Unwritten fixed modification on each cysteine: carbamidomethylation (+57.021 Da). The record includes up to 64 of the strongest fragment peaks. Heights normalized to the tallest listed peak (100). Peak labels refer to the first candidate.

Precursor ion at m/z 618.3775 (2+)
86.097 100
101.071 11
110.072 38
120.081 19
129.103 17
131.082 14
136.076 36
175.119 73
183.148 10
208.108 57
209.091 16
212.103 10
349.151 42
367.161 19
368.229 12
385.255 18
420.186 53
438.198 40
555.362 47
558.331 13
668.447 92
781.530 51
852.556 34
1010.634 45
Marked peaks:
86.097	imm. L/I
668.447	y6
175.119	y1
208.108	b2-H2O
781.530	y7
555.362	y5
1010.634	y10
438.198	b5-NH3
367.161	b4-NH3
385.255	y3
209.091	b2-NH3
368.229	y3-NH3
101.071	a1
Proposed peptide: QPGTAIIAVPLR (99%)
Mods: none
Monoisotopic mass: 1234.7398 Da
Backbone bonds with an ion: 6 of 11
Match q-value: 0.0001

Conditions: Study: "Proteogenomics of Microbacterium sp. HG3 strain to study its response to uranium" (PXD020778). This one is from Microbacterium sp. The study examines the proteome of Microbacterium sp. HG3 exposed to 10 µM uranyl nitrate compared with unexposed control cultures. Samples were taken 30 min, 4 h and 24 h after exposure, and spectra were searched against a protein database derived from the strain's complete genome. Sample conditions: strain: HG3. The sample was digested using trypsin. Instrument: Q Exactive HF.